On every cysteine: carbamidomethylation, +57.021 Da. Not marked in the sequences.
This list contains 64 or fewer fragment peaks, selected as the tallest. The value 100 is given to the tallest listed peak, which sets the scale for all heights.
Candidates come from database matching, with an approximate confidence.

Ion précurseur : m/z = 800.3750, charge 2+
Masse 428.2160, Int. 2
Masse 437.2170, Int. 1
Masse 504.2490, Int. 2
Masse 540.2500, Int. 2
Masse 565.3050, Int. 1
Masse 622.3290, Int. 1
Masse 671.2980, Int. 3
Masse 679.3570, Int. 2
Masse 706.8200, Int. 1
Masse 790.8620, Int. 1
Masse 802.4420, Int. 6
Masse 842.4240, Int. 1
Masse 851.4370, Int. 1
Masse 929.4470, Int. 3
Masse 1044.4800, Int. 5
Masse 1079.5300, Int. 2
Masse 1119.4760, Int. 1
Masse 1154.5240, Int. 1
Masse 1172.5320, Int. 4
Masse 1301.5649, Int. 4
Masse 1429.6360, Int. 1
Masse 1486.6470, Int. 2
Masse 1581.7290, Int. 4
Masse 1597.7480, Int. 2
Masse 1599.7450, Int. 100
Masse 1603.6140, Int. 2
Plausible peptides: {"LGQEQDSYGGKFDR": "near certain"}
Mods: none; Calculated monoisotopic mass: 1598.7325 Da; Intensity explained: 85%; Cleavages seen: 11 of 13; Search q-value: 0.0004; Protein: Serum amyloid P-component (APCS, P02743); Organism: Homo sapiens; Neutral mass: 1598.735 Da; Order not fixed by the main ion series: F12-R14
Explained peaks: y3 (437.2170), y4 (565.3050), y5 (622.3290), y6 (679.3570), y7 (842.4240), y8 (929.4470), y9 (1044.4800), y10 (1172.5320), y11 (1301.5649), y12 (1429.6360), y13 (1486.6470), b4 (428.2160), b6 (671.2980), y10-H2O (1154.5240), y12-NH3++ (706.8200), prec (1599.7450)

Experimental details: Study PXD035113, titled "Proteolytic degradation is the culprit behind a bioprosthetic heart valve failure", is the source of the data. The sample was sourced from Homo sapiens. The protease used was trypsin. Instrument used: maXis.